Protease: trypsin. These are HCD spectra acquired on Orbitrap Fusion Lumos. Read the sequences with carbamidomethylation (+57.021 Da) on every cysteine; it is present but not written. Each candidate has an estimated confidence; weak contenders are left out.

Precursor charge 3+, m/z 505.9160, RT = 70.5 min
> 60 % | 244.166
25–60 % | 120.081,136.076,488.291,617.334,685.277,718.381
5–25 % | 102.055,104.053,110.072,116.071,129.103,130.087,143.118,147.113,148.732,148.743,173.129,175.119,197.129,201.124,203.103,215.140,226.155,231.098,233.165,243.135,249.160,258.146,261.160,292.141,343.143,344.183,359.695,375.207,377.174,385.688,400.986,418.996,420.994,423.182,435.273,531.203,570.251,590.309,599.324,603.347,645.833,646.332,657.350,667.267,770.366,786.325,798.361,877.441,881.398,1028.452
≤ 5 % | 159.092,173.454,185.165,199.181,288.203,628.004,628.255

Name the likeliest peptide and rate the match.
GPHMFDITELMPK [high]

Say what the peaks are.
  147.113 y1
  244.166 y2
  375.207 y3
  488.291 y4
  617.334 y5
  718.381 y6
  359.695 y6^2+
  292.141 b3
  423.182 b4
  570.251 b5
  685.277 b6
  343.143 b6^2+
  798.361 b7
  1028.452 b9
  129.103 y1-H2O
  130.087 y1-NH3
  226.155 y2-H2O
  599.324 y5-H2O
  667.267 b6-H2O
  881.398 b8-H2O
  770.366 a7
  197.129 internal IT-H2O
  203.103 internal TE-CO
  215.140 internal IT
  231.098 internal TE
  243.135 internal EL
  344.183 internal ITE
  531.203 internal HMFD
  628.255 internal PHMFD
  102.055 immonium E
  104.053 immonium M
  110.072 immonium H
  120.081 immonium F